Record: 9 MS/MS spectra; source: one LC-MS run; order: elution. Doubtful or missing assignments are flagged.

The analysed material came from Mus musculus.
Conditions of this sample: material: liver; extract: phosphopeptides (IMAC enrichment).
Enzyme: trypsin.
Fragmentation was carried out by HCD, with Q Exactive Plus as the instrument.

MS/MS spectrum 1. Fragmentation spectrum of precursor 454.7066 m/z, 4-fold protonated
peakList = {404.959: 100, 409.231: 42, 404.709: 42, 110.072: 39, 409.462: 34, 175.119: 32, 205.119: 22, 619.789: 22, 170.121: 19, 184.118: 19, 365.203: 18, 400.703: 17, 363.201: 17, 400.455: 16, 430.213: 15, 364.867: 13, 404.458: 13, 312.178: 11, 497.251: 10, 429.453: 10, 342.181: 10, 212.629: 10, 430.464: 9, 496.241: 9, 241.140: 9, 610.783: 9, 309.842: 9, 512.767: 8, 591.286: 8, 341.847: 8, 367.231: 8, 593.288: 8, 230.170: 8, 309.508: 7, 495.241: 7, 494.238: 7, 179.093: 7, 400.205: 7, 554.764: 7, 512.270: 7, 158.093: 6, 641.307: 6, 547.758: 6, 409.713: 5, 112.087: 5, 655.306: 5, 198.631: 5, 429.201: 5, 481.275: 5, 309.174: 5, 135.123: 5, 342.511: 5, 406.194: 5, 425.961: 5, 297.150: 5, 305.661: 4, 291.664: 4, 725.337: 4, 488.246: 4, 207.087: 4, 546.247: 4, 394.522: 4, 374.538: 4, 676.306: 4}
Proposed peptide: (+229.16)-HGGEDGRS(+79.97)SSGAPHR
Probability: 0.40
Close rivals: (+229.16)-HGGEDGRSS(+79.97)SGAPHR 0.35; (+229.16)-HGGEDGRSSS(+79.97)GAPHR 0.20
The site of the modification is ambiguous.
Annotation for the leading candidate: y(3)+ 409.23, immonium H 110.07, y(1)+ 175.12, y(3)++ 205.12, b(11)-H3PO4++ 619.79, b(1)++ 184.12, parent-H3PO4++++ 430.21, y(2)+ 312.18, y(10)-H3PO4++ 497.25, b(2)++ 212.63, parent-H3PO4++++ M+1 430.46, b(3)++ 241.14, b(1)+ 367.23, tag ion 230.17, y(11)-H3PO4++ 554.76, y(1)-NH3+ 158.09, b(9)-H3PO4++ 547.76, immonium R-NH3 112.09, b(12)-H3PO4++ 655.31, b(3)+ 481.28, b(4)++ 305.66, b(5)+ 725.34, y(14)-H3PO4++ 676.31

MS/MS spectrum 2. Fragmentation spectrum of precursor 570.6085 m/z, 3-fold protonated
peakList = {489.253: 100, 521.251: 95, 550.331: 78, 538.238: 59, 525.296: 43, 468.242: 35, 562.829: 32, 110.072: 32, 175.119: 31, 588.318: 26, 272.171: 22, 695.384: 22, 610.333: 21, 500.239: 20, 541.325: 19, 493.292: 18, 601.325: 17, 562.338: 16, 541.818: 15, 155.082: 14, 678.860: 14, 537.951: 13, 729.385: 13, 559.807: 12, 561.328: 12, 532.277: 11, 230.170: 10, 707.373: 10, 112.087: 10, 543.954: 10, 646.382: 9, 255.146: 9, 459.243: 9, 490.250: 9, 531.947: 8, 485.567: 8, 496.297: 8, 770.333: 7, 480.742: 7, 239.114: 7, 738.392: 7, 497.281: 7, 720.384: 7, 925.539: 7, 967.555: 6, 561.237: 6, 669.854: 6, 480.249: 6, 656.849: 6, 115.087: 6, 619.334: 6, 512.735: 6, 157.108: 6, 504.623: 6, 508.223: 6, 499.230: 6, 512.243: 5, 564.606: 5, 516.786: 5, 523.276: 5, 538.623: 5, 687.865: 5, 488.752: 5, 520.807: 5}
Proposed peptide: (+229.16)-WS(+79.97)PEATQPVETR
Probability: 0.85
Close rivals: (+229.16)-WSPEAT(+79.97)QPVETR 0.05
The site of the modification is ambiguous.
Residues whose order the peaks leave open: W1-T6, P8-T11
Annotation for the leading candidate: y(1)+ 175.12, y(5)+ 601.33, parent-H3PO4+++ 537.95, y(6)+ 729.39, tag ion 230.17, immonium R-NH3 112.09, y(1)-H2O+ 157.11, parent-H2O+++ 564.61

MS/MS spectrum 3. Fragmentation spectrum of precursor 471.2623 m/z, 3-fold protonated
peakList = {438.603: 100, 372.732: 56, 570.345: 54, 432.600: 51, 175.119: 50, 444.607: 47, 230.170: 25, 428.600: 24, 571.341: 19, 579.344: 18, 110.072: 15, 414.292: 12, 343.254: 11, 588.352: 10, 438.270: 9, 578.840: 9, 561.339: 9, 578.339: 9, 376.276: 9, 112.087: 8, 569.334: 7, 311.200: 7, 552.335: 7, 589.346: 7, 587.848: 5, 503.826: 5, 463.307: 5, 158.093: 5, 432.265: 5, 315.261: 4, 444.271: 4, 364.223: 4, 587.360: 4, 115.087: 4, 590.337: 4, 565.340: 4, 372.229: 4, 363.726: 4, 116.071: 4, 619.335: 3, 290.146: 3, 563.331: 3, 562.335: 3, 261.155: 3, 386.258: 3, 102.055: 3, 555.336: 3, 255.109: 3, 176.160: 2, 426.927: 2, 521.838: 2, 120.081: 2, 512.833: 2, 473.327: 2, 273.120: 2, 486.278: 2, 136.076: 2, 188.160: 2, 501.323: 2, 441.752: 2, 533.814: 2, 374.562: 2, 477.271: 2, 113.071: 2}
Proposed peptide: (+229.16)-LASS(+79.97)PK(+229.16)DR
Probability: 0.95
Residues whose order the peaks leave open: P5-K6
Annotation: parent-H3PO4+++ 438.60, y(4)++ 372.73, b(4)-H3PO4+ 570.35, y(1)+ 175.12, tag ion 230.17, b(2)+ 414.29, b(1)+ 343.25, immonium R-NH3 112.09, y(1)-NH3+ 158.09, a(1)+ 315.26, y(4)-NH3++ 364.22, y(4)-H2O++ 363.73, b(7)++ 619.34, y(2)+ 290.15, b(6)-H3PO4++ 512.83, a(3)+ 473.33, y(2)-NH3+ 273.12, y(7)-H3PO4++ 486.28, b(3)+ 501.32

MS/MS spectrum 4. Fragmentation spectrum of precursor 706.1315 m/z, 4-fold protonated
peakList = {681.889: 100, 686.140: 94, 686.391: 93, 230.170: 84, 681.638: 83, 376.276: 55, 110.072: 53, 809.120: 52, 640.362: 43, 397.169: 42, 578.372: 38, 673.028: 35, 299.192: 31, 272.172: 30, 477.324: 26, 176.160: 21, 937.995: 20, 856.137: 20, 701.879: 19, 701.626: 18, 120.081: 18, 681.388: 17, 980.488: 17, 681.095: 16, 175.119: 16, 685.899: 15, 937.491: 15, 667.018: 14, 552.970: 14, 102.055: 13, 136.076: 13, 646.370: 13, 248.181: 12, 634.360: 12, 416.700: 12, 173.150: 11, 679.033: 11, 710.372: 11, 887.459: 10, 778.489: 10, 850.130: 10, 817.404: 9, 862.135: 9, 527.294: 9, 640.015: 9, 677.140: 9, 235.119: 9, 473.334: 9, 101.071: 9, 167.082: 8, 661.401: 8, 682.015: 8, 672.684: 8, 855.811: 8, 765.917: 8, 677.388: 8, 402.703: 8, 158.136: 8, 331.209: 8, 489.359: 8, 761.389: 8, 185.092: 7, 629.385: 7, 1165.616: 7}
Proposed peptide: (+229.16)-S(+79.97)PK(+229.16)GEFK(+229.16)DEEETVTTK(+229.16)
Probability: 0.90
Residues whose order the peaks leave open: P2-D8, T12-V13
Annotation: parent-H3PO4++++ M+1 681.89, tag ion 230.17, parent-H3PO4++++ 681.64, y(1)+ 376.28, y(15)+++ 809.12, b(1)+ 397.17, y(3)+ 578.37, y(2)+ 477.32, parent-NH3++++ 701.88, parent-H2O++++ 701.63, immonium F 120.08, b(8)+++ 552.97, immonium E 102.06, y(5)+ 778.49, b(11)+++ 682.02, y(8)+ 1165.62

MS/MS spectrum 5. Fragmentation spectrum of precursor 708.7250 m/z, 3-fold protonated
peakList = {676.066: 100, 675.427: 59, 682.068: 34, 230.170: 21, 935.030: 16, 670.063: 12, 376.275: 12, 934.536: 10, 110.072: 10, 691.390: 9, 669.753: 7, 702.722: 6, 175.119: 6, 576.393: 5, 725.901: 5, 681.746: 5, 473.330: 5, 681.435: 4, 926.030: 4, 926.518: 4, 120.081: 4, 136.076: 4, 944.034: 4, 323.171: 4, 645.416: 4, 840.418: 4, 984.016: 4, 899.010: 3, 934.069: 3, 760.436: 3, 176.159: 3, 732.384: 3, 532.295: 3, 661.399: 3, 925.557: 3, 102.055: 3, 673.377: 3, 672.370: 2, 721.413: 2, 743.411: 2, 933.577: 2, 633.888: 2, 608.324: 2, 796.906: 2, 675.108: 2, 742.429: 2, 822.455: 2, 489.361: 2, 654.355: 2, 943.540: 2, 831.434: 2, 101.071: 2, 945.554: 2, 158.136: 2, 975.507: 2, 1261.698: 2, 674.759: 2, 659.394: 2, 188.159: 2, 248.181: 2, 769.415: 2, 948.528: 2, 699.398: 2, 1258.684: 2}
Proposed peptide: (+229.16)-GSSFLTSK(+229.16)DS(+79.97)SLK(+229.16)
Probability: 0.98
Residues whose order the peaks leave open: G1-F4, S7-D9
Annotation: parent-H3PO4+++ 676.07, tag ion 230.17, y(1)+ 376.28, b(9)++ 691.39, parent-H2O+++ 702.72, y(3)+ 576.39, b(10)-H3PO4++ 725.90, immonium F 120.08, y(4)-H3PO4+ 645.42, y(5)-H2O+ 840.42, y(5)-H3PO4+ 760.44, b(5)+ 721.41, b(4)+ 608.32, b(6)+ 822.46, y(2)+ 489.36, b(11)-H3PO4++ 769.42

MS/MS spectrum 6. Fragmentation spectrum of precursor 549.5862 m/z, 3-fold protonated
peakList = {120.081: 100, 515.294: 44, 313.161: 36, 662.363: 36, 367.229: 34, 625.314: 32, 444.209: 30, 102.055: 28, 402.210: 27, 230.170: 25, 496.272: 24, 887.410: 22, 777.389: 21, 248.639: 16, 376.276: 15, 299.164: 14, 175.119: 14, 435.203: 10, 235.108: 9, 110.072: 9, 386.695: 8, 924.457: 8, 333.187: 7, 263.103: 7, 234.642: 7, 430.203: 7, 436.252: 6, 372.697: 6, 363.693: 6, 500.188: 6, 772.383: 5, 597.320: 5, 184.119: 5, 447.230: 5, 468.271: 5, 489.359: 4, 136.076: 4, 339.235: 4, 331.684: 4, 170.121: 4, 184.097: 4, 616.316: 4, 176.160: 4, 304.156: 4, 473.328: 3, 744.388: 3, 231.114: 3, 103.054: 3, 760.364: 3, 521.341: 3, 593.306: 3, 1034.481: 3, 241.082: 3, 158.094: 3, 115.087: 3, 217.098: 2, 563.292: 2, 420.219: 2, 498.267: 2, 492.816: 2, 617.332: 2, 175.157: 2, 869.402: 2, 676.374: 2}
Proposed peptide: (+229.16)-HEEFDFIS(+79.97)GTR
Probability: 0.98
Residues whose order the peaks leave open: G9-T10
Annotation: immonium F 120.08, y(5)-H3PO4+ 515.29, b(3)++ 313.16, y(6)-H3PO4+ 662.36, b(1)+ 367.23, b(3)+ 625.31, b(5)++ 444.21, immonium E 102.06, y(4)-H3PO4+ 402.21, tag ion 230.17, b(2)+ 496.27, b(5)+ 887.41, y(7)-H3PO4+ 777.39, b(2)++ 248.64, y(1)+ 175.12, b(5)-H2O++ 435.20, internal FD-CO 235.11, immonium H 110.07, b(4)++ 386.70, y(8)-H3PO4+ 924.46, y(3)+ 333.19, internal FD 263.10, y(4)+ 500.19, b(4)+ 772.38, a(3)+ 597.32, b(1)++ 184.12, a(1)+ 339.24, y(6)-H3PO4++ 331.68, b(3)-H2O++ 304.16, a(4)+ 744.39, b(6)+ 1034.48, y(1)-NH3+ 158.09, b(5)-H2O+ 869.40

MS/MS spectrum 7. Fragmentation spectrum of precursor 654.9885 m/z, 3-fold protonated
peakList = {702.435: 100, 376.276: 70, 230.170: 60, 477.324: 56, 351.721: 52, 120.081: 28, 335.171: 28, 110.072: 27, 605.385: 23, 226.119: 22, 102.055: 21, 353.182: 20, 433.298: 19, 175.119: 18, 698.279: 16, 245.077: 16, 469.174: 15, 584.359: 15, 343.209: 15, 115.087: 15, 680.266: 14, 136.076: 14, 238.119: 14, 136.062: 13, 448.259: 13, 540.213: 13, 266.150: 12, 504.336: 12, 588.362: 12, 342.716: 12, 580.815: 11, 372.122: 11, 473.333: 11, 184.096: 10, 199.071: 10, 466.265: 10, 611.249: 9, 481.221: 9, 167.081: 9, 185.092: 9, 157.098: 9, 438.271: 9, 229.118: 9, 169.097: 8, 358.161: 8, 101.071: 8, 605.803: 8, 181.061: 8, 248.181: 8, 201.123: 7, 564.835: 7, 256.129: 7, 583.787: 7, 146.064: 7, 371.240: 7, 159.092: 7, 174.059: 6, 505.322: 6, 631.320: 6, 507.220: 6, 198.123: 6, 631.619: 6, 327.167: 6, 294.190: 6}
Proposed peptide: (+42.01)-MES(+79.97)PAASPPASLPQTK(+229.16)
Probability: 0.95
Residues whose order the peaks leave open: E2-L12
Annotation: y(4)+ 702.44, y(1)+ 376.28, tag ion 230.17, y(2)+ 477.32, y(4)++ 351.72, y(3)+ 605.39, internal PQ 226.12, immonium E 102.06, internal ASPP 353.18, b(7)-H3PO4+ 698.28, b(4)-H3PO4+ 469.17, y(4)-NH3++ 343.21, internal ASP-H2O 238.12, b(5)-H3PO4+ 540.21, internal PPA 266.15, y(3)-NH3+ 588.36, y(4)-H2O++ 342.72, b(3)-H3PO4+ 372.12, internal PPASL 466.27, b(6)-H3PO4+ 611.25, internal SP-H2O 167.08, internal SP 185.09, internal SP-CO 157.10, internal PA 169.10, immonium Q 101.07, internal SL 201.12, internal ASP 256.13, a(1)+ 146.06, b(1)+ 174.06, internal PQ-CO 198.12, internal PQT 327.17, y(3)-H2O++ 294.19

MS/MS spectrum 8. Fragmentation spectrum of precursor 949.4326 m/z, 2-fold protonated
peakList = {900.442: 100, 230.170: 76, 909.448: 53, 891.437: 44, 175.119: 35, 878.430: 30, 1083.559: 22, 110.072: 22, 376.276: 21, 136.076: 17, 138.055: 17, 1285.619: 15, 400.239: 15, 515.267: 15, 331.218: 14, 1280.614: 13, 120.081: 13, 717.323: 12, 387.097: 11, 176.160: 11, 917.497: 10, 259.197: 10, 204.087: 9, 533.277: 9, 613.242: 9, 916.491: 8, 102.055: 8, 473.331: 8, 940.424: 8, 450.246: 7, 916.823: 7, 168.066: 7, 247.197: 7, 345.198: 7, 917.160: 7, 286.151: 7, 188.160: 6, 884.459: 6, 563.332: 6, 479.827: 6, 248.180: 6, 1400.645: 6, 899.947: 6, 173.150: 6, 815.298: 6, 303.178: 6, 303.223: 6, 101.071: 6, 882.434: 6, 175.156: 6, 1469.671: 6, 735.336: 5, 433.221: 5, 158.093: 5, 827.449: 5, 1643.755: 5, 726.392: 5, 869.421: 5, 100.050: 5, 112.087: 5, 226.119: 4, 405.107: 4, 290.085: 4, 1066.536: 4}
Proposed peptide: (+229.16)-TS(+79.97)DSDQQTYLFQR
Probability: 0.99
Residues whose order the peaks leave open: S4-D5
Annotation: parent-H3PO4++ 900.44, tag ion 230.17, y(1)+ 175.12, y(8)+ 1083.56, immonium Y 136.08, y(10)+ 1285.62, b(2)-H3PO4+ 400.24, b(3)-H3PO4+ 515.27, b(1)+ 331.22, immonium F 120.08, b(5)-H3PO4+ 717.32, y(8)-H2O++ 533.28, b(3)+ 613.24, parent-H2O++ 940.42, y(3)+ 450.25, y(2)-NH3+ 286.15, y(4)+ 563.33, y(11)+ 1400.65, b(5)+ 815.30, y(2)+ 303.18, a(1)+ 303.22, immonium Q 101.07, y(12)-H3PO4+ 1469.67, y(12)-H3PO4++ 735.34, y(3)-NH3+ 433.22, y(1)-NH3+ 158.09, y(6)+ 827.45, y(5)+ 726.39, immonium R-NH3 112.09, y(8)-NH3+ 1066.54

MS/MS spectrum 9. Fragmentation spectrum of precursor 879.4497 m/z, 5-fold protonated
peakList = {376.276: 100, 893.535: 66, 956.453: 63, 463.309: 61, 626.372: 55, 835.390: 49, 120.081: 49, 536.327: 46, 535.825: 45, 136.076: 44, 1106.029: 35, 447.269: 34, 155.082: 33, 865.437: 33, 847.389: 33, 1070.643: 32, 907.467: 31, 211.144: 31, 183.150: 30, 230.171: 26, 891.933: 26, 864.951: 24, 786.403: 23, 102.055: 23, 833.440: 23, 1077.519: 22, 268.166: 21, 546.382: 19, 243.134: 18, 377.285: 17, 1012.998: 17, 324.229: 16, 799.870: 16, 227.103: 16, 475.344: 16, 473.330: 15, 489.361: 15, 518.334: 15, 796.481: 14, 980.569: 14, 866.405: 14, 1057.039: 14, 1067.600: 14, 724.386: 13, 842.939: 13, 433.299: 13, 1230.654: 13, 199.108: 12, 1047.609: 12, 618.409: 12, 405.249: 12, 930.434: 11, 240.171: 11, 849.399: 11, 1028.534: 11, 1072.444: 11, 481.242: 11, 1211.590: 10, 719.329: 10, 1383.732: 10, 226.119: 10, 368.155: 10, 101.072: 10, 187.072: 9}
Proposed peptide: (+229.16)-K(+229.16)LDDQS(+79.97)EDEALELEGPLIMPGSGSIYSSPGLYSK(+229.16)
Probability: 0.90
Residues whose order the peaks leave open: K1-E9, P16-M19, P20-I25, G30-L31
Annotation: y(1)+ 376.28, y(6)+ 893.54, b(12)++ 956.45, y(2)+ 463.31, y(3)+ 626.37, b(10)++ 835.39, immonium Y 136.08, b(15)++ 1106.03, y(6)++ 447.27, internal GP 155.08, b(12)-H3PO4++ 907.47, internal PL 211.14, internal PL-CO 183.15, tag ion 230.17, b(11)++ 891.93, y(15)++ 864.95, b(10)-H3PO4++ 786.40, immonium E 102.06, b(14)++ 1077.52, internal GPL 268.17, internal LE 243.13, b(13)++ 1013.00, internal PLI 324.23, b(9)++ 799.87, y(5)+ 796.48, y(7)+ 980.57, b(15)-H3PO4++ 1057.04, y(8)+ 1067.60, b(11)-H3PO4++ 842.94, y(9)+ 1230.65, b(14)-H3PO4++ 1028.53, immonium Q 101.07, internal EG 187.07